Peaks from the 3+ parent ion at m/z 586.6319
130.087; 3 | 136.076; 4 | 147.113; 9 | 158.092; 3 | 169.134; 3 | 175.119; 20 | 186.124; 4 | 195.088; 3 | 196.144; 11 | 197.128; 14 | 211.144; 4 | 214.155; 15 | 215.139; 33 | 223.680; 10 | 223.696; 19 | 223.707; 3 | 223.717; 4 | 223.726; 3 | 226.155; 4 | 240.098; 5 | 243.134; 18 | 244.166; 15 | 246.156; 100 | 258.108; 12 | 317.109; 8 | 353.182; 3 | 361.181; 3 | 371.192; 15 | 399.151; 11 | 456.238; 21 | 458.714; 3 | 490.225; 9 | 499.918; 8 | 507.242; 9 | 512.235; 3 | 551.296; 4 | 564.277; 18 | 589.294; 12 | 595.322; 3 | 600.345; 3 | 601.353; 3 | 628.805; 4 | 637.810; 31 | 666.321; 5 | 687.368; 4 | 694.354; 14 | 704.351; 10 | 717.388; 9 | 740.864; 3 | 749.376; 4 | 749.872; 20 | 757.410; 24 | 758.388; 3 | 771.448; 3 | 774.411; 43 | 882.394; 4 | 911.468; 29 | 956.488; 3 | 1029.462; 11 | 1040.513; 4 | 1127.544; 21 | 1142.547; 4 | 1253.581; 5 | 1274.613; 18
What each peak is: 175.119 is y1+ +R, 246.156 is y2+ +A, 361.181 is y3+ +D, 490.225 is y4+ +E, 589.294 is y5+ +V, 717.388 is y6+ +K, 774.411 is y7+ +G, 911.468 is y8+ +H, 456.238 is y8++, 1040.513 is y9+ +E, 1127.544 is y10+ +S, 564.277 is y10++, 1274.613 is y11+ +F, 637.810 is y11++, 694.354 is y12++ +I, 758.388 is y13++ +Q, 243.134 is b2+ +LE, 371.192 is b3+ +Q, 158.092 is y1-NH3+, 628.805 is y11-H2O++, 749.376 is y13-H2O++, 749.872 is y13-NH3++, 353.182 is b3-H2O+, 215.139 is a2+, 186.124 is GK internal, 195.088 is HG internal, 240.098 is EQ-H2O internal, 258.108 is EQ internal
Shortlist:
- LEQIFSEHGKVEDAR - almost certain
Theoretical neutral mass: 1756.8744 Da; Mass error: -0.3 ppm; Intensity explained: 66%

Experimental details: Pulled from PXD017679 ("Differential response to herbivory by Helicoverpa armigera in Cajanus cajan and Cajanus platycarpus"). Sample: Cajanus cajan. Recorded for this sample: material: leaf. Protein digestion was performed with trypsin. Instrument for these spectra: Q Exactive HF.